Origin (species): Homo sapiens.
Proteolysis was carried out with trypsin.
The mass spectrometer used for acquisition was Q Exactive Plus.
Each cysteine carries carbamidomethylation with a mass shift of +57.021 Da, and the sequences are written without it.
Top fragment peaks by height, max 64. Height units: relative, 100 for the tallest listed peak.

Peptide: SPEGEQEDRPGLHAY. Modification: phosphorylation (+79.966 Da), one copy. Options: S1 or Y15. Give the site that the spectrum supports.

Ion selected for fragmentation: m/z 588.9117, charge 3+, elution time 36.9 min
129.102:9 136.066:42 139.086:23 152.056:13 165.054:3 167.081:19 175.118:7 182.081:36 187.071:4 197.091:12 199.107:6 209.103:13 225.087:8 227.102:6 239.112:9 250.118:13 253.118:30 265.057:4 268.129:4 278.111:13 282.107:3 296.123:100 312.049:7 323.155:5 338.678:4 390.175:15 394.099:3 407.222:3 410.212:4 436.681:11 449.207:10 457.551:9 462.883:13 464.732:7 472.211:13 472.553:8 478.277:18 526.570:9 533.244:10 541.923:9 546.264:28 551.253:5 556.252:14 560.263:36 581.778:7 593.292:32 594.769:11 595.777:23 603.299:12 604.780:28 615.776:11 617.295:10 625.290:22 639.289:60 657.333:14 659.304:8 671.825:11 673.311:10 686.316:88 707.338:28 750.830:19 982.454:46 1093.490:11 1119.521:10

The observation of y1 at 182.081, y10^2 at 593.292 and y12^2 at 686.316 is consistent with S1 and inconsistent with Y15. The residue carrying it is S1: S[+79.9663]PEGEQEDRPGLHAY.

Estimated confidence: 0.99
What each peak is: b2-H3PO4 (167.081), y1 (182.081), int. EG (187.071), int. PE-CO (199.107), int. HA (209.103), int. PE (227.102), y2 (253.118), b2 (265.057), b3-H3PO4 (296.123), y3 (390.175), b3 (394.099), y7^2 (407.222), y8^2 (464.732), y14^3 (533.244), parent-H3PO4^3 (556.252), y10^2 (593.292), b12-H3PO4^2 (639.289), y6 (657.333), y12^2 (686.316), y13^2 (750.830)